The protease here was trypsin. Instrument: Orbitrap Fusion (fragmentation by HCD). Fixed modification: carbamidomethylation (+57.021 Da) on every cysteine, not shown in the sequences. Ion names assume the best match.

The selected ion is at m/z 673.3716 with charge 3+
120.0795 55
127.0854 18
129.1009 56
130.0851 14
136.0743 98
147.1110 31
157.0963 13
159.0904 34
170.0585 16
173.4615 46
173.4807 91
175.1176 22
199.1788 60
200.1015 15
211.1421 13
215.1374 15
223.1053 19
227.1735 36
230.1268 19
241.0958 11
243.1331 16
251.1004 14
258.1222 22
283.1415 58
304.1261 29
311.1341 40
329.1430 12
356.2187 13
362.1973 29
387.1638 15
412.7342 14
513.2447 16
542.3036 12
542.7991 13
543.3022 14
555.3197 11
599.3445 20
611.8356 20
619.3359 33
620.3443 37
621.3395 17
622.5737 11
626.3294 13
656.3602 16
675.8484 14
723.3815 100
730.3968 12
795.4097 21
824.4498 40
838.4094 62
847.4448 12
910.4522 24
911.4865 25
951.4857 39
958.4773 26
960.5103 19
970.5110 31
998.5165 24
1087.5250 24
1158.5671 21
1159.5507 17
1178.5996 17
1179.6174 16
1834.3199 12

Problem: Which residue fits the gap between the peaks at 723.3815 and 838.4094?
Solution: They sit 115.0279 apart, and that matches aspartate (D) (residue mass 115.0269).

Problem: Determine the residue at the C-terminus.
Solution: Arginine, symbol R.

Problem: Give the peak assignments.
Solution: 175.1176 [y1 +R], 513.2447 [y4 +NSH], 626.3294 [y5 +I], 723.3815 [y6 +P], 362.1973 [y6^2], 838.4094 [y7 +D], 951.4857 [y8 +I], 1178.5996 [y11 +GGI], 675.8484 [y13^2 +AT], 227.1735 [b2 +LL], 356.2187 [b3 +E], 555.3197 [b5 +AQ], 199.1788 [a2], 311.1341 [internal-EAQ-18], 329.1430 [internal-EAQ]

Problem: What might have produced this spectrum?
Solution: LLEAQIATGGIIDPINSHR - high, 99%